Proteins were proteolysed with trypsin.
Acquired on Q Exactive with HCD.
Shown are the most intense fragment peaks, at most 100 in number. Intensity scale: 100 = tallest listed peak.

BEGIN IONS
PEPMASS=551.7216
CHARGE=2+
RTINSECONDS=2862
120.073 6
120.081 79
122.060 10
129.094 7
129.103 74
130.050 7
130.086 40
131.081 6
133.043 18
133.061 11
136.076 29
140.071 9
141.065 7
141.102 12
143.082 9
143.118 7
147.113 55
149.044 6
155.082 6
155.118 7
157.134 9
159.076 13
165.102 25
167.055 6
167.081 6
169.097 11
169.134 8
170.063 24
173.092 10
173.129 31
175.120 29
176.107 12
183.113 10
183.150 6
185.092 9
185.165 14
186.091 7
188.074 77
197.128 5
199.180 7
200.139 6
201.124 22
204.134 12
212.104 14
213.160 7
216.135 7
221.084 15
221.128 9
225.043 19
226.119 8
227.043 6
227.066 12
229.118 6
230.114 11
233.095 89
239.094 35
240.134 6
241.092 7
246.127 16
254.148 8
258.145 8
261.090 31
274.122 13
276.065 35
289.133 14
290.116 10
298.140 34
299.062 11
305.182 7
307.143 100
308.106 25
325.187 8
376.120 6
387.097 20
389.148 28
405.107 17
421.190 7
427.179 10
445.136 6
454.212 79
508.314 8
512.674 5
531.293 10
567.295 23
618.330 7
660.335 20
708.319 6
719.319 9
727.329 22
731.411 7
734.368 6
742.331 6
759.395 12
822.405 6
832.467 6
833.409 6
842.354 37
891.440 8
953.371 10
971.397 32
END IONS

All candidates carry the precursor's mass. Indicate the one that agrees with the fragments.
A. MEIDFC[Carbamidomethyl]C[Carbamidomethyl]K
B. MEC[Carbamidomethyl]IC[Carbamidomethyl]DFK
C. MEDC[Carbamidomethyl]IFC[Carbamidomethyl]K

C

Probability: 0.99
Peak assignments:
147.113,y_1
307.143,y_2
454.212,y_3
567.295,y_4
727.329,y_5
842.354,y_6
971.397,y_7
261.090,b_2
376.120,b_3
129.103,y_1-H2O
130.086,y_1-NH3
289.133,y_2-H2O
290.116,y_2-NH3
233.095,a_2
387.097,internal EDC[Carbamidomethyl]-H2O
389.148,internal DC[Carbamidomethyl]I
405.107,internal EDC[Carbamidomethyl]
421.190,internal C[Carbamidomethyl]IF
120.081,Imm-F
133.043,Imm-C(cam)